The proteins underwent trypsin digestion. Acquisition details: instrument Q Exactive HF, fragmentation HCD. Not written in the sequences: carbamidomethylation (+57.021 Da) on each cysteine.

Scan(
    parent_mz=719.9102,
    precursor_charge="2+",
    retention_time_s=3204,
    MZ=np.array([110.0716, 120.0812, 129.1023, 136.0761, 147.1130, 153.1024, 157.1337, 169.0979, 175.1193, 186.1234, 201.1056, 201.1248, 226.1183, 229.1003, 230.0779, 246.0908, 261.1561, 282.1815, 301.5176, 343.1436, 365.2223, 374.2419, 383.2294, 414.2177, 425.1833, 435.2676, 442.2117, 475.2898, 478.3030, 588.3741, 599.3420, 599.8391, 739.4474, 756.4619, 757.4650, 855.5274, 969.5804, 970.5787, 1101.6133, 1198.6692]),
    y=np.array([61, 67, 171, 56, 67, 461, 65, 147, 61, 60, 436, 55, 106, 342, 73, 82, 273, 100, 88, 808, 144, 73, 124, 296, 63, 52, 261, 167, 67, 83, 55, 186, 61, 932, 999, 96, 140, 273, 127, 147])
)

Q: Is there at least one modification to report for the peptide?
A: None to report.

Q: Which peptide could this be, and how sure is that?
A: AGIPMNVPALTINK [very high, 99%]

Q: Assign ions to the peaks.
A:
756.4619: y7+
343.1436: int(PMN)
261.1561: y2+
442.2117: int(PMNV)
129.1023: y1-H2O+
475.2898: y4+
969.5804: y9+
383.2294: int(PALT)
282.1815: int(PAL)
855.5274: y8+
588.3741: y5+
374.2419: y3+
147.1130: y1+
739.4474: y7-NH3+
599.3420: y11++

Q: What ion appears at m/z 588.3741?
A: Assignment for m/z 588.3741: y5+, i.e. the last 5 residues (LTINK), charge 1+.

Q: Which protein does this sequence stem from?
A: Probable acetyl-CoA acetyltransferase (OGH68_25190, A0ABY6IBR1), residues 78 to 91.

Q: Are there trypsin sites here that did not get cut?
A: None.